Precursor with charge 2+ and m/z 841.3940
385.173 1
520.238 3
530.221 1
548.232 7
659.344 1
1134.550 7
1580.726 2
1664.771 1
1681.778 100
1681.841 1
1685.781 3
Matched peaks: {"y_7": 659.344, "y_12": 1134.550, "y_16": 1580.726, "b_4": 385.173, "b_5": 548.232, "b_5-H2O": 530.221, "a_5": 520.238, "p": 1681.778}
Ranking:
#1 TPEGYPSGSFGPTTAGR (90%)
PTMs: none | Formula: C73H108N20O26 | Matched intensity: 95% | Taxon: Akkermansia muciniphila | Precursor neutral mass: 1680.773 Da | Order not fixed by the main ion series: P2-G4, P6-F10, G11-R17

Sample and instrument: The sample under study is from Akkermansia muciniphila ATCC BAA-835. The proteins underwent trypsin digestion. Instrument of acquisition: timsTOF Pro.